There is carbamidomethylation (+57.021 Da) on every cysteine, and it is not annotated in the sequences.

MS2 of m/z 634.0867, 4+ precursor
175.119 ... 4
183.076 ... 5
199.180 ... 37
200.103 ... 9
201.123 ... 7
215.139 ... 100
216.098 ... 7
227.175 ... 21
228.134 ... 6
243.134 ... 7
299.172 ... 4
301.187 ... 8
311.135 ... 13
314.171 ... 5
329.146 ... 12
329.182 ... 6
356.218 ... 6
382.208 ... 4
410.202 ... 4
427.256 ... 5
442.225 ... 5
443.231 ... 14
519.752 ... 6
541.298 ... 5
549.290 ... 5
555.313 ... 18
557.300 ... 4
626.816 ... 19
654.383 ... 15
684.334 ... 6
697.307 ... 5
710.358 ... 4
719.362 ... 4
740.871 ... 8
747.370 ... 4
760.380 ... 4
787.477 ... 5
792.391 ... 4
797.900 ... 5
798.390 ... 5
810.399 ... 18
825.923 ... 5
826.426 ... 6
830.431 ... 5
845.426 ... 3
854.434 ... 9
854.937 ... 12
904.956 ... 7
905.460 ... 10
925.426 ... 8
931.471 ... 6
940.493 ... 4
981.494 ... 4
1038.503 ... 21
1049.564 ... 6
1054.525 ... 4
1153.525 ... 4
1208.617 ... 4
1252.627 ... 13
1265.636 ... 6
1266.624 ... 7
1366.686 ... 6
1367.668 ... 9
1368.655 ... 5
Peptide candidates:
* LLEAQVATGGIIDPTSHHHLPMPV, 99%
PTMs: none | Chemical formula: C113H181N31O33S | Mass error: +0.7 ppm | Explained intensity: 67% | Backbone bonds with an ion: 16 of 23 | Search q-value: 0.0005 | Taxon: Homo sapiens | Measured neutral mass: 2532.318 Da | Stretches of unproven order: G10-I11, P14-T15, S16-H17, H18-L20, P21-M22
Fragment assignments:
175.119 ... 4 (n/a)
183.076 ... 5 (n/a)
199.180 ... 37 (a2)
200.103 ... 9 (int(AQ))
201.123 ... 7 (n/a)
215.139 ... 100 (y2)
216.098 ... 7 (int(TGG))
227.175 ... 21 (b2)
228.134 ... 6 (int(QV))
243.134 ... 7 (int(LE))
299.172 ... 4 (int(AQV))
301.187 ... 8 (n/a)
311.135 ... 13 (int(EAQ-H2O))
314.171 ... 5 (int(LEA))
329.146 ... 12 (int(EAQ))
329.182 ... 6 (int(VATG))
356.218 ... 6 (b3)
382.208 ... 4 (n/a)
410.202 ... 4 (n/a)
427.256 ... 5 (b4)
442.225 ... 5 (n/a)
443.231 ... 14 (y4)
519.752 ... 6 (n/a)
541.298 ... 5 (n/a)
549.290 ... 5 (n/a)
555.313 ... 18 (b5)
557.300 ... 4 (n/a)
626.816 ... 19 (y11(2+))
654.383 ... 15 (b6)
684.334 ... 6 (y12(2+))
697.307 ... 5 (n/a)
710.358 ... 4 (n/a)
719.362 ... 4 (n/a)
740.871 ... 8 (y13(2+))
747.370 ... 4 (n/a)
760.380 ... 4 (n/a)
787.477 ... 5 (n/a)
792.391 ... 4 (n/a)
797.900 ... 5 (n/a)
798.390 ... 5 (n/a)
810.399 ... 18 (n/a)
825.923 ... 5 (y15(2+))
826.426 ... 6 (y15(2+) iso1)
830.431 ... 5 (y7)
845.426 ... 3 (y16-H2O(2+))
854.434 ... 9 (y16(2+))
854.937 ... 12 (y16(2+) iso1)
904.956 ... 7 (y17(2+))
905.460 ... 10 (y17(2+) iso1)
925.426 ... 8 (n/a)
931.471 ... 6 (y18-H2O(2+))
940.493 ... 4 (n/a)
981.494 ... 4 (n/a)
1038.503 ... 21 (n/a)
1049.564 ... 6 (n/a)
1054.525 ... 4 (y9)
1153.525 ... 4 (n/a)
1208.617 ... 4 (b23(2+))
1252.627 ... 13 (y11)
1265.636 ... 6 (n/a)
1266.624 ... 7 (n/a)
1366.686 ... 6 (n/a)
1367.668 ... 9 (n/a)
1368.655 ... 5 (n/a)

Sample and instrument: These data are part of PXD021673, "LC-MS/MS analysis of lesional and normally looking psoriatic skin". Sample origin: Homo sapiens. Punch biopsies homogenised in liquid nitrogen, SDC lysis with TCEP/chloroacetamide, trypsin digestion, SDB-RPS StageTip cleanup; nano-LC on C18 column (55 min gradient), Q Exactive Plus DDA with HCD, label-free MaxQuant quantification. Sample conditions: material: healthy skin; clinical group: healthy volunteer. Proteins were digested with trypsin. The experiment used HCD for fragmentation.